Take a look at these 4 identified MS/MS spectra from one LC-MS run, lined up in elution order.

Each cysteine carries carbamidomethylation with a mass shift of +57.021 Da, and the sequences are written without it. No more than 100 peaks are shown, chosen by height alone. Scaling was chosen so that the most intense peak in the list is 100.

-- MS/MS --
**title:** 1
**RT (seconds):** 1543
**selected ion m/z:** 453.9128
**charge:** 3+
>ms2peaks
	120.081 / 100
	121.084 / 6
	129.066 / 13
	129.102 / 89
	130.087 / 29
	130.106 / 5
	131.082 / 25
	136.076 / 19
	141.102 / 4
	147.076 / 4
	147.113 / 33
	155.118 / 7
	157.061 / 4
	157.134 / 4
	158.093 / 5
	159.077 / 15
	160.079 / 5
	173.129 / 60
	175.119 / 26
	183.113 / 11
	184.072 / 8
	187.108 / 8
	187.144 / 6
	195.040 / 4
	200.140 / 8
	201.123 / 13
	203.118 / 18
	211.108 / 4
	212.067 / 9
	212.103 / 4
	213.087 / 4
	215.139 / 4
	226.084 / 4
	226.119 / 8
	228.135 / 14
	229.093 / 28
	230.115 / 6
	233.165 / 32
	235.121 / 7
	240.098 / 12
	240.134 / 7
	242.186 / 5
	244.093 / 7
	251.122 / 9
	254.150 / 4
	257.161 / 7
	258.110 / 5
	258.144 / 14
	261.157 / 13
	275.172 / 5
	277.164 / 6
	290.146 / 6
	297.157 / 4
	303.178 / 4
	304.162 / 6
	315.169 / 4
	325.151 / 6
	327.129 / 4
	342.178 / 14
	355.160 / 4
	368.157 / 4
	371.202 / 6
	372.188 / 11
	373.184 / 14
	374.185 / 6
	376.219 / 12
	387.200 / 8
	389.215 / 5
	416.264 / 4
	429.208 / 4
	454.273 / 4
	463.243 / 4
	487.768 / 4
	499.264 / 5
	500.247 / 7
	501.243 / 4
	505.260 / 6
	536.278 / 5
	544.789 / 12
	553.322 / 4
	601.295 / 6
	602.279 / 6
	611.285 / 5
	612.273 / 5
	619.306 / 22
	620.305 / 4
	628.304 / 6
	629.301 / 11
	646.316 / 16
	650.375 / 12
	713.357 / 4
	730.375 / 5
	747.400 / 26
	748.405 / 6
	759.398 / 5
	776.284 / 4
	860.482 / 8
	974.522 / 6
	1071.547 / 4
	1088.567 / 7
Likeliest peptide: ASINNIKNETQK
Match probability: 0.99
Backbone bonds with an ion: 10 of 11; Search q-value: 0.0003; Protein: Uncharacterized protein (TDE_2680, Q73J95)
Assigned peaks:
- y1-H2O+, 129.102
- y1-NH3+, 130.087
- y1-H2O+ isotope, 130.106
- a2+, 131.082
- y1+, 147.113
- b2+, 159.077
- b2+ isotope, 160.079
- b3-H2O+, 254.150
- y2-H2O+, 257.161
- y2-NH3+, 258.144
- y2+, 275.172
- int(SIN-H2O), 297.157
- int(SIN), 315.169
- int(INN), 342.178
- int(KNE), 372.188
- y3+, 376.219
- int(SINN), 429.208
- y8++, 487.768
- b5+, 500.247
- y4+, 505.260
- y9-NH3++, 536.278
- y9++, 544.789
- y5-H2O+, 601.295
- y5-NH3+, 602.279
- y5+, 619.306
- y5+ isotope, 620.305
- y6-NH3+, 730.375
- y6+, 747.400
- y6+ isotope, 748.405
- y7+, 860.482
- y8+, 974.522
- y9-NH3+, 1071.547
- y9+, 1088.567

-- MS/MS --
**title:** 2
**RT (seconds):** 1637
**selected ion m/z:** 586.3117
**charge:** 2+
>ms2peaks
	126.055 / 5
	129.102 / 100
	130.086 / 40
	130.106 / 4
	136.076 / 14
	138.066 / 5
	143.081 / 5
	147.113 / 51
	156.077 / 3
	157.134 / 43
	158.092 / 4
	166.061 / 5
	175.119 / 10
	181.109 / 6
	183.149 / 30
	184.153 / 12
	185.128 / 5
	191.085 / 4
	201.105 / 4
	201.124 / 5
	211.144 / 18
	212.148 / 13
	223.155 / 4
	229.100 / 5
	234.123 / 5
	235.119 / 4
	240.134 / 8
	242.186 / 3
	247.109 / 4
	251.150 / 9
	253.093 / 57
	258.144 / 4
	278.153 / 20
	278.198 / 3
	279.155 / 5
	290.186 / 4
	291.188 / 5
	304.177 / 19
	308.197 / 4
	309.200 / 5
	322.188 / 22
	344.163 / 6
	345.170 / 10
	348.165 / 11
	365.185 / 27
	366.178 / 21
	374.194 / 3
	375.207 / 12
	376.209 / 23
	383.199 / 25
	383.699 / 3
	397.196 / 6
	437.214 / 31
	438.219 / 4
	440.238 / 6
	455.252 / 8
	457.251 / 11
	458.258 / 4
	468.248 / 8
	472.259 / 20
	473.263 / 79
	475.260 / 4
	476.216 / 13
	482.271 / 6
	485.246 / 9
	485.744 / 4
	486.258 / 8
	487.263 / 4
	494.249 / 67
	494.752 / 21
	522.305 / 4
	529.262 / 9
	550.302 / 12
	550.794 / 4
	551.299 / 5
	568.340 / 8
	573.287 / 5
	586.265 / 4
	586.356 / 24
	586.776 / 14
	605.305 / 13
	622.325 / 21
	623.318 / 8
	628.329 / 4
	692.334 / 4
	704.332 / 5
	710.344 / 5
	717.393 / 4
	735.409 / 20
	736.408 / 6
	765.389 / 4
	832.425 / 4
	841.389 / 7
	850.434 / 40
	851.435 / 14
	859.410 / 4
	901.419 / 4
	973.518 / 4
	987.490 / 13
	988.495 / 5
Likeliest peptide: ALHDIKESMK
Match probability: 0.99
Backbone bonds with an ion: 8 of 9; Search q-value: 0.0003; Protein: Pyruvate, phosphate dikinase (TDE_0844, Q73PF5)
Assigned peaks:
- y1-H2O+, 129.102
- y1-NH3+, 130.086
- y1-H2O+ isotope, 130.106
- y1+, 147.113
- a2+, 157.134
- b2+, 185.128
- int(LH-CO), 223.155
- int(KE-H2O), 240.134
- int(IK), 242.186
- int(LH), 251.150
- int(HD), 253.093
- int(KE), 258.144
- y2+, 278.153
- y2+ isotope, 279.155
- b3-H2O+, 304.177
- b3+, 322.188
- y3+, 365.185
- int(LHD), 366.178
- b4+, 437.214
- b4+ isotope, 438.219
- int(IKES), 458.258
- y4-H2O+, 476.216
- y8-H2O++, 485.246
- y8-H2O++ isotope, 485.744
- int(DIKE), 486.258
- int(DIKE) isotope, 487.263
- y8++, 494.249
- y8++ isotope, 494.752
- a5+, 522.305
- b5+, 550.302
- y9++, 550.794
- y9++ isotope, 551.299
- y5-NH3+, 605.305
- y5+, 622.325
- y6-H2O+, 717.393
- y6+, 735.409
- y6+ isotope, 736.408
- y7-H2O+, 832.425
- y7+, 850.434
- y7+ isotope, 851.435
- y8+, 987.490
- y8+ isotope, 988.495

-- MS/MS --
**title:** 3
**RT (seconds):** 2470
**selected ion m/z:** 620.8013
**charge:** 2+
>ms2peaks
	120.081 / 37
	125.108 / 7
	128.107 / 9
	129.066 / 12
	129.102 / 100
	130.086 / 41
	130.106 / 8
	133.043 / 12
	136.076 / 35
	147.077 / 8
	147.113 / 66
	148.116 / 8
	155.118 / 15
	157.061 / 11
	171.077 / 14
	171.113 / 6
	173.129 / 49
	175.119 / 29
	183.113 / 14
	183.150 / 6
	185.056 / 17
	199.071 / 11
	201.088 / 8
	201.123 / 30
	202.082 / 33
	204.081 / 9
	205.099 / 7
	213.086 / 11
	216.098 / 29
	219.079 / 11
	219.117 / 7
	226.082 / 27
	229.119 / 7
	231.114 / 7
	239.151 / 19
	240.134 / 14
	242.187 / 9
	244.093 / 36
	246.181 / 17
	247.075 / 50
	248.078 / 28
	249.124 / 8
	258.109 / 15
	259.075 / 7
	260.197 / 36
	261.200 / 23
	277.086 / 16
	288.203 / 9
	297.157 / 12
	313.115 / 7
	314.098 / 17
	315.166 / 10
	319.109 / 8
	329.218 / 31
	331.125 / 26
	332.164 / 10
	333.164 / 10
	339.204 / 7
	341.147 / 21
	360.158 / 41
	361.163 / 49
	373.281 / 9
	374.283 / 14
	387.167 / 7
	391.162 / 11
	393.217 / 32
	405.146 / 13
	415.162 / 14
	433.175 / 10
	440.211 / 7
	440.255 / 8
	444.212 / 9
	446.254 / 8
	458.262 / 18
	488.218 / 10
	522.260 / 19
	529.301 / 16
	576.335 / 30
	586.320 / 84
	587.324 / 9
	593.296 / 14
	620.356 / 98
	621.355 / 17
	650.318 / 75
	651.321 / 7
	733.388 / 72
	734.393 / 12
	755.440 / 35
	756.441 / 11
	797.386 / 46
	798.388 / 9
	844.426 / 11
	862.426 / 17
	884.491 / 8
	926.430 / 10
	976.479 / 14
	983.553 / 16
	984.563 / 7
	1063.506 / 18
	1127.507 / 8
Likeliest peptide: LSNEFGAEM(ox)VK
Match probability: 0.99
Backbone bonds with an ion: 10 of 10; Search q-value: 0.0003; Protein: Oligoendopeptidase F, putative (TDE_2738, Q73J38)
Assigned peaks:
- F immonium, 120.081
- y1-H2O+, 129.102
- y1-NH3+, 130.086
- y1-H2O+ isotope, 130.106
- y1+, 147.113
- y1+ isotope, 148.116
- a2+, 173.129
- b2-H2O+, 183.113
- b2+, 201.123
- y2+, 246.181
- int(GAE), 258.109
- int(SNE-H2O), 313.115
- b3+, 315.166
- y3-CH4SO+, 329.218
- int(SNE), 331.125
- int(NEF), 391.162
- y3+, 393.217
- int(GAEM(ox)), 405.146
- b4+, 444.212
- y4-CH4SO+, 458.262
- y4+, 522.260
- y5-CH4SO+, 529.301
- y6-CH4SO+, 586.320
- y6-CH4SO+ isotope, 587.324
- y5+, 593.296
- y6+, 650.318
- y6+ isotope, 651.321
- y7-CH4SO+, 733.388
- y7-CH4SO+ isotope, 734.393
- y7+, 797.386
- y7+ isotope, 798.388
- y8-CH4SO+, 862.426
- y8+, 926.430
- y9-CH4SO+, 976.479
- y10-CH4SO+, 1063.506
- y10+, 1127.507

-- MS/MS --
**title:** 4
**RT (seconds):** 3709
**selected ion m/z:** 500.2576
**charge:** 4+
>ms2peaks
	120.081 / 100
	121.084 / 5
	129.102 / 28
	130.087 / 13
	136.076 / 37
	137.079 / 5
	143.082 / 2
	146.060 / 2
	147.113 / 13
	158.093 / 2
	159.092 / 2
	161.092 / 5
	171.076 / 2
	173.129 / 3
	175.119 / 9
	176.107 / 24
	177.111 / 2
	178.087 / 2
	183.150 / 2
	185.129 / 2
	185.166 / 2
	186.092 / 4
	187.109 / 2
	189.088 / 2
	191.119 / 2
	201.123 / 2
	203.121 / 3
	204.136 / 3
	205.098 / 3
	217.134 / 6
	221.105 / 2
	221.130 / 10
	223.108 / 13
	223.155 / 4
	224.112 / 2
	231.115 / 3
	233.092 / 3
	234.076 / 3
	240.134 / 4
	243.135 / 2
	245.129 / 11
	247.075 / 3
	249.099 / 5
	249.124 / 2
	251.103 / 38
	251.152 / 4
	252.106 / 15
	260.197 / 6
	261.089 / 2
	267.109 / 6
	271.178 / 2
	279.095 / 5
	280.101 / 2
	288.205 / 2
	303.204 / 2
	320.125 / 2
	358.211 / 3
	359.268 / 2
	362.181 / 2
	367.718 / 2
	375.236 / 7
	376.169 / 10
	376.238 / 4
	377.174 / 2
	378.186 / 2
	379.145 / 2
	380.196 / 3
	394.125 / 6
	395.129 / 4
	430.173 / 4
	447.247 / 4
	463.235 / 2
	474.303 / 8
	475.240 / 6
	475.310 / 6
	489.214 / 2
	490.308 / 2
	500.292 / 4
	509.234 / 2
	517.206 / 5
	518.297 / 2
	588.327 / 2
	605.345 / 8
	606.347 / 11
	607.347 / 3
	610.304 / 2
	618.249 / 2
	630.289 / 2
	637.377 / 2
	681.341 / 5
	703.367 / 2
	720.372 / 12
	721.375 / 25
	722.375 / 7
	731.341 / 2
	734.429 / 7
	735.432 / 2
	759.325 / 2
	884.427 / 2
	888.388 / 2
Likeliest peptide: FTSYEHIEEKPFMVIK
Match probability: 0.99
Backbone bonds with an ion: 7 of 15; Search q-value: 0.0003; Protein: Transcriptional repressor NrdR (nrdR, Q73N26)
Assigned peaks:
- F immonium, 120.081
- F immonium isotope, 121.084
- y1-H2O+, 129.102
- y1-NH3+, 130.087
- Y immonium, 136.076
- Y immonium isotope, 137.079
- y1+, 147.113
- a2+, 221.130
- b2-H2O+, 231.115
- b2+, 249.124
- y2+, 260.197
- y3+, 359.268
- int(EHI-H2O), 362.181
- y6++, 367.718
- int(PFM), 376.169
- int(PFM) isotope, 377.174
- int(FMV), 378.186
- int(EHI), 380.196
- int(YEH), 430.173
- int(PFMV), 475.240
- y4+, 490.308
- int(EHIE), 509.234
- int(SYEH), 517.206
- int(PFMVI), 588.327
- y5+, 637.377
- y6+, 734.429
- y6+ isotope, 735.432

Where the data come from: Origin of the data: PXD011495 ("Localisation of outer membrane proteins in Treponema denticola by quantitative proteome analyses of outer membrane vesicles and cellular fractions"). The sample was obtained from Treponema denticola ATCC 35405. Peptides were produced with trypsin as the protease. MS/MS on Q Exactive, fragmentation by HCD.